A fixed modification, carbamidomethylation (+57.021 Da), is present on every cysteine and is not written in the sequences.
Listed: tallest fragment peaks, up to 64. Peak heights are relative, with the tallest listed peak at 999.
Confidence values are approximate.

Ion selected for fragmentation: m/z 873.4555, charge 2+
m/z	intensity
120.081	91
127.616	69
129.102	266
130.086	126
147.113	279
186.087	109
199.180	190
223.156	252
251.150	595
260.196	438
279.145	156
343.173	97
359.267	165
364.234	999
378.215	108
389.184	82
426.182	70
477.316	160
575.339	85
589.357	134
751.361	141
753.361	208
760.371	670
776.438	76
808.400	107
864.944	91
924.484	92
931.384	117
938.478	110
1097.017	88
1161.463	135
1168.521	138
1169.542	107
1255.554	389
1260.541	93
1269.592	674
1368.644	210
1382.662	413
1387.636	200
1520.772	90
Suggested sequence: not identified
Measured neutral mass: 1744.896 Da

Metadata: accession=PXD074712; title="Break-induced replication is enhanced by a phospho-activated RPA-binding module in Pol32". The study's record names Escherichia coli and Saccharomyces cerevisiae. The sample: material: recombinant Trx-Pol32 RBM (aa 248-264) fusion protein expressed in E. coli; treatment: in vitro kinase reaction with TAP-tagged Cdc7. Proteolysis was carried out with trypsin. MS/MS on Orbitrap Exploris 480, fragmentation by HCD.